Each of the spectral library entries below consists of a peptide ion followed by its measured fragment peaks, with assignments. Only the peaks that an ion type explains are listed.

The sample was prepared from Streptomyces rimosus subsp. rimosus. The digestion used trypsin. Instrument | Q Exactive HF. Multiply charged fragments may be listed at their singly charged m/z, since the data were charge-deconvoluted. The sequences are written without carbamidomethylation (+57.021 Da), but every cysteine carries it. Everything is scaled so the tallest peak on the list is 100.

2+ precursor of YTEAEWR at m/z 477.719
74.061 19 immonium T
84.045 19 immonium E-18
102.056 18 immonium E
112.088 16 immonium R-17
136.076 100 immonium Y
158.093 13 y1-17
159.092 10 immonium W
175.120 81 y1
237.123 23 a2
361.200 31 y2
561.280 19 y4
791.371 26 y6
Estimated probability: 99%

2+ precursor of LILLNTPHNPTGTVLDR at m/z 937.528
175.119 22 y1
199.181 15 a2
227.176 32 b2
235.120 7 internal PH
329.182 5 internal LNT
340.261 25 b3
341.222 4 internal LLN
349.162 3 internal PHN
442.271 5 internal LLNT
660.369 3 y6
711.364 4 y13^2+
858.471 43 y8
972.514 18 y9
1016.594 6 b9
1109.570 10 y10
1188.612 4 y11-18
1206.627 100 y11
1307.677 17 y12
1403.710 14 y13-18
1421.716 23 y13
1534.806 20 y14
1647.885 17 y15
Estimated probability: 99%

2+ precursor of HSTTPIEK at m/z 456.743
70.066 29 immonium P
84.045 3 immonium E-18
84.082 17 immonium K-17
86.097 5 immonium L/I
102.056 14 immonium E
110.072 100 immonium H
129.103 22 y1-18
130.087 18 y1-17
147.113 28 y1
183.150 5 internal PI-28
197.104 4 a2
207.088 5 b2-18
211.145 5 internal PI
225.099 19 b2
258.146 25 y2-18
276.156 15 y2
340.188 7 internal PIE
409.184 14 b4-18
427.195 25 b4
486.294 21 y4
506.236 7 b5-18
524.248 6 b5
587.342 4 y5
609.339 5 a6
619.322 5 b6-18
637.331 8 b6
688.388 5 y6
748.358 3 b7-18
766.372 3 b7
775.421 15 y7
912.484 25 precursor
Estimated probability: 99%

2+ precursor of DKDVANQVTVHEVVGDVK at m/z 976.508
147.112 15 y1
246.182 67 y2
272.124 16 internal VGD
341.145 18 b3-18
359.157 50 b3
371.193 27 internal VVGD
418.231 50 y4
430.231 16 a4
458.225 46 b4
517.299 42 y5
529.262 25 b5
616.364 23 y6
626.276 17 b6-17
668.826 15 b12^2+
745.404 33 y7
771.371 14 b7
797.434 14 y15^2+
870.427 19 b8
882.472 59 y8
981.536 33 y9
1082.587 100 y10
1181.656 46 y11
1309.715 15 y12
1336.662 14 b12
1423.758 47 y13
1494.791 21 y14
1534.792 41 b14
1706.840 90 b16
Estimated probability: 99%